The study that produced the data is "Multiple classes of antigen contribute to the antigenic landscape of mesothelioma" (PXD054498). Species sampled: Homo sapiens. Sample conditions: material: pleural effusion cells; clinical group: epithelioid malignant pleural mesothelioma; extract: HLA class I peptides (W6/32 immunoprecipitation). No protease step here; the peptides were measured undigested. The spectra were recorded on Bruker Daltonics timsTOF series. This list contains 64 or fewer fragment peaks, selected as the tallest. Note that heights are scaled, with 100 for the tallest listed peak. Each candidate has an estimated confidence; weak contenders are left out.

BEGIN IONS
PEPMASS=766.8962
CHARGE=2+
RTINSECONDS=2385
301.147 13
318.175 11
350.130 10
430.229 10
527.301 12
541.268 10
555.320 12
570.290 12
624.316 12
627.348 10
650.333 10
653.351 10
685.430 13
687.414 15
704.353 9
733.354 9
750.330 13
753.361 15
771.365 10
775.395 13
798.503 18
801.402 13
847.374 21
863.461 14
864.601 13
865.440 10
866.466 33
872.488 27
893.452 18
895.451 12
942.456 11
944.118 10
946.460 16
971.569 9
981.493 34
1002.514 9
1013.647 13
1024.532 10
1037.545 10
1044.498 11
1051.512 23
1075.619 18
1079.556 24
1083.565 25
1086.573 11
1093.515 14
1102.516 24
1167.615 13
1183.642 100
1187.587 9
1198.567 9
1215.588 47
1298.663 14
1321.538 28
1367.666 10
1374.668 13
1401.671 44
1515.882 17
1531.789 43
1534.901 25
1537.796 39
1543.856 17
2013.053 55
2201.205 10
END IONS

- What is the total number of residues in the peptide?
  Peptide length = 13 residues.

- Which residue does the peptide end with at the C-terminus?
  L/I, that is, leucine or isoleucine.

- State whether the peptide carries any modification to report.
  Nope.

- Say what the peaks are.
  y2 = 318.175 | y5 = 687.414 | y7 = 872.488 | y8 = 971.569 | y9 = 1086.573 | y10 = 1183.642 | y11 = 1298.663 | b3 = 350.130 | b10 = 1102.516 | b11 = 1215.588 | b12 = 1401.671 | b11-NH3 = 1198.567 | a11 = 1187.587

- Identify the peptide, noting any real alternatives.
  AYDPDVNAKQIWI
Assignment confidence: probable, 90%

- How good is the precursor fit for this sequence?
  Calculated m/z: 766.8908; error: +7.0 ppm.

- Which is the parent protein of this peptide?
  MORC family CW-type zinc finger protein 3 (MORC3, Q14149), residues 40 to 52.